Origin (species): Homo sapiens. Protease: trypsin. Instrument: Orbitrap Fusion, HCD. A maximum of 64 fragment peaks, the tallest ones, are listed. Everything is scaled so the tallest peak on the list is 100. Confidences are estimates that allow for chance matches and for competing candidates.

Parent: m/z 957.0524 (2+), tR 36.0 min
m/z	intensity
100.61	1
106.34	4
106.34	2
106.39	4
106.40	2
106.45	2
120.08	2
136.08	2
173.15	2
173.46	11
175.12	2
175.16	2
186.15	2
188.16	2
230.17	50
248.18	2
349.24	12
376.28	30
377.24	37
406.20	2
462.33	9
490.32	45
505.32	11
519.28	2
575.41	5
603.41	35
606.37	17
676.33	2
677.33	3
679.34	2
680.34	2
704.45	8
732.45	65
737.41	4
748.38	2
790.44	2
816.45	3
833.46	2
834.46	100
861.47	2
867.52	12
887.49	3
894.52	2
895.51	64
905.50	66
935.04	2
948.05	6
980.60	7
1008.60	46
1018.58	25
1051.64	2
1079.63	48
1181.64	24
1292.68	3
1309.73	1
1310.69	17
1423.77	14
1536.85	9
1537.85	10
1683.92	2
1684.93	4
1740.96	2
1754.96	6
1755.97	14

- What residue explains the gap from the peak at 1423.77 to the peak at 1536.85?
  The gap amounts to 113.08; the matching residue is leucine or isoleucine (L/I) at residue mass 113.08.

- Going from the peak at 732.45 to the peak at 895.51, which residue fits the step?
  The difference is 163.06, which corresponds to tyrosine (Y), residue mass 163.06.

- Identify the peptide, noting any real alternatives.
  (tmt)-FLLEYIAPMTEK(tmt)
ID confidence: 0.90
Next best: none

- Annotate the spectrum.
  y_1 +K(tmt) (376.28), y_2 +E (505.32), y_3 +T (606.37), y_4 +M (737.41), y_5 +P (834.46), y_6 +A (905.50), y_7 +I (1018.58), y_8 +Y (1181.64), y_9 +E (1310.69), y_10 +L (1423.77), y_11 +L (1536.85), b_1 +(tmt)-F (377.24), b_2 +L (490.32), b_3 +L (603.41), b_4 +E (732.45), b_5 +Y (895.51), b_6 +I (1008.60), b_7 +A (1079.63), y_5-H2O (816.45), y_6-H2O (887.49), y_9-H2O (1292.68), a_1 (349.24), a_2 (462.33), a_3 (575.41), a_4 (704.45), a_5 (867.52), a_6 (980.60), a_7 (1051.64), precursor-H2O^2 (948.05), LEY internal (406.20), LLEY internal (519.28), F immonium (120.08), Y immonium (136.08), tag ion (230.17), y_11 isotope (1537.85)

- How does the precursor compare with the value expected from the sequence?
  The calculated value is m/z 957.0466, and the resulting error is +6.1 ppm.